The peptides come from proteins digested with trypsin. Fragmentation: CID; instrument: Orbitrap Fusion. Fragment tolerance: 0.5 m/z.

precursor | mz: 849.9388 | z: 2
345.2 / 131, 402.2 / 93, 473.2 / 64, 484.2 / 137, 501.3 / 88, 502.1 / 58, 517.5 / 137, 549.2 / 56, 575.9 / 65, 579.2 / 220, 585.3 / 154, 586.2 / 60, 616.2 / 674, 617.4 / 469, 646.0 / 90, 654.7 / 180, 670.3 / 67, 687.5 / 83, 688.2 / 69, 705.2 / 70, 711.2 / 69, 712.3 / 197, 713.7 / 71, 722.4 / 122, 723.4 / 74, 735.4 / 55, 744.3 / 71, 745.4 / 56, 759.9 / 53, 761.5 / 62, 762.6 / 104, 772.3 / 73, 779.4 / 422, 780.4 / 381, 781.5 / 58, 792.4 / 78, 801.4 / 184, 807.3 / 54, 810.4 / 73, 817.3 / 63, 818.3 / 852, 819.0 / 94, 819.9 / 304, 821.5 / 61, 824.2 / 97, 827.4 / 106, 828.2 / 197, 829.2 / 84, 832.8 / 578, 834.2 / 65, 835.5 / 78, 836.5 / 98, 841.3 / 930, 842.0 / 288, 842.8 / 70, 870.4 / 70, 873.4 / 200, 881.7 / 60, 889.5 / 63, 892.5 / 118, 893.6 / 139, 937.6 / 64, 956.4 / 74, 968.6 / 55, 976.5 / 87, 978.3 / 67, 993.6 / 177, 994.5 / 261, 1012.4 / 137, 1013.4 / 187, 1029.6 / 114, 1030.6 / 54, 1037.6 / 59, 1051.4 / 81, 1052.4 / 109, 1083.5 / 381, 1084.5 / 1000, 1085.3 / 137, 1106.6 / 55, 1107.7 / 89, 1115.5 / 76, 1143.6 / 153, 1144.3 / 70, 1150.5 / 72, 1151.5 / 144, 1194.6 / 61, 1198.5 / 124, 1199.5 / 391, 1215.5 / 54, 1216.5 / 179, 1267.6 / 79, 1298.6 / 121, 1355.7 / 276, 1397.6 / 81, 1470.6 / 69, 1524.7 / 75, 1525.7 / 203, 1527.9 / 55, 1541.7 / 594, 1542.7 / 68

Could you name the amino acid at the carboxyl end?
Arginine, R.

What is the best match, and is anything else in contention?
[+229.1629]-DGVDAGGSYVFVQR 0.99

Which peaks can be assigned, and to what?
mz,ion
345.2,b1
402.2,b2 or y3
473.2,a3
501.3,b3
549.2,y4
616.2,b4
687.5,b5
744.3,b6
801.4,b7
841.3,precursor-H2O++
870.4,b8-H2O
937.6,y8-H2O
994.5,y9-H2O
1012.4,y9
1051.4,b9
1083.5,y10
1150.5,b10
1198.5,y11
1524.7,b13

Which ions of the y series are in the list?
y4, y9, y10 and y11.

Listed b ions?
b1, b3, b4, b5, b6, b7, b9, b10 and b13.

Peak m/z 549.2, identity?
That peak, m/z 549.2, is y4: the last 4 residues (FVQR), charge 1+.

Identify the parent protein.
Dye-decolorizing peroxidase YfeX (yfeX, Q8XBI9), residues 162 to 175; it is shared, with other genes numbering 1.